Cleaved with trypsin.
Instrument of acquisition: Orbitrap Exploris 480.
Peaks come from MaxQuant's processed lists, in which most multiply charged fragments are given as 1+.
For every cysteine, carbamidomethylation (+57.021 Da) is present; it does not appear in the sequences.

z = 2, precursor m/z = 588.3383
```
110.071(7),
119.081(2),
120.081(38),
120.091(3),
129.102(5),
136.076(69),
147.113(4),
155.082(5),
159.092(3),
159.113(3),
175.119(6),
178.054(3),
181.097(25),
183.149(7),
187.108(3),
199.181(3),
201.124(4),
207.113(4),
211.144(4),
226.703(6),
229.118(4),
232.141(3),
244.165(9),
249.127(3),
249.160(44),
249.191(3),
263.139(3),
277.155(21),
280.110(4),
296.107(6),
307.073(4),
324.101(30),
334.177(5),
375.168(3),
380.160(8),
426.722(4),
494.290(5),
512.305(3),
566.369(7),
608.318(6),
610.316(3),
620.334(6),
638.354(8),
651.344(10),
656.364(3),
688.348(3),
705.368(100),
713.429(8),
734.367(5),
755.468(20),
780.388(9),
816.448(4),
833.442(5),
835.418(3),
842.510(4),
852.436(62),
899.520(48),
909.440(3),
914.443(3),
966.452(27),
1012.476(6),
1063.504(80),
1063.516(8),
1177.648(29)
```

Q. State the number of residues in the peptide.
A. Length: 11 residues.

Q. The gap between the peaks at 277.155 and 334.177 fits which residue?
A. The gap amounts to 57.022; the matching residue is glycine (G) at residue mass 57.021.

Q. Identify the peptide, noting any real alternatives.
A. YLGSPITTVPK
Confidence in the match: 99%
Also possible: none

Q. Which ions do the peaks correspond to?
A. 129.10 (y1-18), 136.08 (immonium Y), 147.11 (y1), 244.17 (y2), 249.16 (a2), 277.16 (b2), 334.18 (b3), 512.31 (int. PITTV), 755.47 (y7), 833.44 (b8), 899.52 (y9)

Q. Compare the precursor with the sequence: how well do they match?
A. By calculation the m/z is 588.3372, which means an error of +1.9 ppm.

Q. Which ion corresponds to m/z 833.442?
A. The peak at m/z 833.442 comes from b8, that is, the first 8 residues (YLGSPITT), charge 1+.